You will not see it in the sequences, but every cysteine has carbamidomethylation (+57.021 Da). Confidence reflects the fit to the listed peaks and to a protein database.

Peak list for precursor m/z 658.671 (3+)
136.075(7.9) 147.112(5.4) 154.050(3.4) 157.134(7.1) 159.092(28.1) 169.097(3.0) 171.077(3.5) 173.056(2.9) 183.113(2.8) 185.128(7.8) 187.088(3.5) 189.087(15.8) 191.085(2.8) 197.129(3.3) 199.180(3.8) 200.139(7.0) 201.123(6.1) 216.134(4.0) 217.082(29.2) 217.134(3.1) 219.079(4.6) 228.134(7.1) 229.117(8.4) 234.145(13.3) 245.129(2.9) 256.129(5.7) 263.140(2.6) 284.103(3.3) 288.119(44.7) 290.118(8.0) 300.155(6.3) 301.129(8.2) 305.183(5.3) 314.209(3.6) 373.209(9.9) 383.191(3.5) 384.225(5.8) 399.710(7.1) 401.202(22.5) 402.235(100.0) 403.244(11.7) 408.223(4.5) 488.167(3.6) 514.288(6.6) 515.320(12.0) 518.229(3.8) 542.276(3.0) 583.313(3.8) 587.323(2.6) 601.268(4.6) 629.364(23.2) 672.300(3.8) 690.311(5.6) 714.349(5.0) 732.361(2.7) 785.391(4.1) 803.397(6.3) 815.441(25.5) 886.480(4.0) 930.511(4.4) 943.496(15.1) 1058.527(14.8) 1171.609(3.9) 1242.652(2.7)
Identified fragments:
ion	m/z
y1	147.11
y2	234.15
y3	305.18
y4	402.24
y5	515.32
y6	629.36
y7	815.44
y7(2+)	408.22
y8	886.48
y9	943.50
y10	1058.53
y11	1171.61
y12	1242.65
b2	217.08
b3	288.12
b4	401.20
b5	514.29
b7	732.36
b8	803.40
y2-H2O	216.13
y4-H2O	384.23
y7-NH3(2+)	399.71
b4-H2O	383.19
b6-H2O	583.31
b7-H2O	714.35
b8-H2O	785.39
a2	189.09
a4	373.21
AI-CO internal	157.13
PA internal	169.10
DG internal	173.06
IS-H2O internal	183.11
AI internal	185.13
SM-CO internal	191.09
NI-CO internal	200.14
IS internal	201.12
SM internal	219.08
NI internal	228.13
LD internal	229.12
PAS internal	256.13
SMA internal	290.12
ALD internal	300.16
WN internal	301.13
IIS internal	314.21
immonium W	159.09
Putative peptide: SEAIISMALDGAWNIPASK - 99%
Modifications: none
Chemical formula: C87H140N22O28S
Calculated monoisotopic mass: 1972.9928 Da
Explained intensity: 87%
Bonds covered: 16 of 18
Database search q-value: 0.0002
From protein: Myrosinase 1-like (PSYICH_LOCUS346, A0A9P0CGB7)
Protein positions: 238-256
Taxon: Psylliodes chrysocephalus
Neutral mass: 1972.991 Da

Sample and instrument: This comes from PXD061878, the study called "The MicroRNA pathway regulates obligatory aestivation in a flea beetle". Sample source (organism): Psylliodes chrysocephalus. The sample: material: whole body, adult females (pool of 4). The protein sample was treated with trypsin for digestion. Precursors were fragmented using HCD; instrument: Q Exactive.